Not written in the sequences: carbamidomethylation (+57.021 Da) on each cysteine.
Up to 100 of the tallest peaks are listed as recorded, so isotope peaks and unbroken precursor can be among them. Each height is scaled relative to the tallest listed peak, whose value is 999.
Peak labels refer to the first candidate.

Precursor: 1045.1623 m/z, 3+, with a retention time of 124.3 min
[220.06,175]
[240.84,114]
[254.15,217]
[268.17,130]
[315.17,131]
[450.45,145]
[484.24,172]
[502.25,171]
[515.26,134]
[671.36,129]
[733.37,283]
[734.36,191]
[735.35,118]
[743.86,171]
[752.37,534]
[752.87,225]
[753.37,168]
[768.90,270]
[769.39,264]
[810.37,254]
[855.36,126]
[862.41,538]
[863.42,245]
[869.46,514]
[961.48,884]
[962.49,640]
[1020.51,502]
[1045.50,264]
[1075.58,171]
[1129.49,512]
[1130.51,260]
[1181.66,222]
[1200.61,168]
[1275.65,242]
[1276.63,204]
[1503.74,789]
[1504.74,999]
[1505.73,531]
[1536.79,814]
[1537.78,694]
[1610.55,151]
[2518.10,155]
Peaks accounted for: b3-H2O+ = 254.15, internal SLN = 315.17, b5-H2O+ = 484.24, b5+ = 502.25, y6+ = 733.37, y13-NH3++ = 743.86, y13++ = 752.37, y13++ iso1 = 752.87, y13++ iso2 = 753.37, y7+ = 862.41, y7+ iso1 = 863.42, y8+ = 961.48, y8+ iso1 = 962.49, y11+ = 1275.65, y13+ = 1503.74, y13+ iso1 = 1504.74, y13+ iso2 = 1505.73
Assignment: LSATEPSDEDTVSLNAPMSNIVEEDQTIK (confidence 60%) or another sequence or form (confidence 40%)
Observed mass: 3132.465 Da

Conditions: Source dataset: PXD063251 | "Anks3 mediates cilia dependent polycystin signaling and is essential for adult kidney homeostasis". Source organism: Mus musculus. Conditions of this sample: strain: Pkd1 flox/flox; Pax8rtTA; TetOCre; material: primary kidney cell culture; extract: anti-Anks3 immunoprecipitate, 75 kDa gel band. Proteins were subjected to digestion with trypsin. Spectrometer: Q Exactive Plus.